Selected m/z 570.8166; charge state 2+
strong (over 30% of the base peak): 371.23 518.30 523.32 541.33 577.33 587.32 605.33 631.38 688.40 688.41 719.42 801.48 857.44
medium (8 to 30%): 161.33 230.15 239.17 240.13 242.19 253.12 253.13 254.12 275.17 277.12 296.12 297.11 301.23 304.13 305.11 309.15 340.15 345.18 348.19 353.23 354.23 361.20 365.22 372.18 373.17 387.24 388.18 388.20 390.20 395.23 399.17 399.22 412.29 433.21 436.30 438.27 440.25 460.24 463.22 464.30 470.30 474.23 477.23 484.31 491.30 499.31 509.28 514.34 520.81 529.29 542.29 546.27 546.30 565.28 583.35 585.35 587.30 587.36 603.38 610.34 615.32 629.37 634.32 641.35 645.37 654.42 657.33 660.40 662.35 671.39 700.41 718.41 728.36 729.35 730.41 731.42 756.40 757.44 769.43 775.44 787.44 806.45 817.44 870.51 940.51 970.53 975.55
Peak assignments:
ion	m/z
y2	253.12
y3	340.15
y6	729.35
y7	857.44
y8	970.53
b4	412.29
b5	541.33
b6	688.40
b7	801.48
b9	975.55
b5-H2O	523.32
b8-H2O	870.51
a6	660.40
Peptide call: AVIKEFLSSF [99%]
Formula: C55H85N11O15
Monoisotopic mass: 1139.6227 Da
Explained intensity: 20%
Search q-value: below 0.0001
Source protein: ATP synthase subunit alpha, mitochondrial (atp1, P24487)
Stretches of unproven order: A1-V2

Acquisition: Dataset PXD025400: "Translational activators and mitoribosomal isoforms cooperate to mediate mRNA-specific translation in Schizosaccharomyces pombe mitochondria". Sample species: Schizosaccharomyces pombe 927. Recorded for this sample: material: mitochondria; extract: anti-cMyc immunoprecipitate. The protease here was trypsin. Acquired on timsTOF Pro.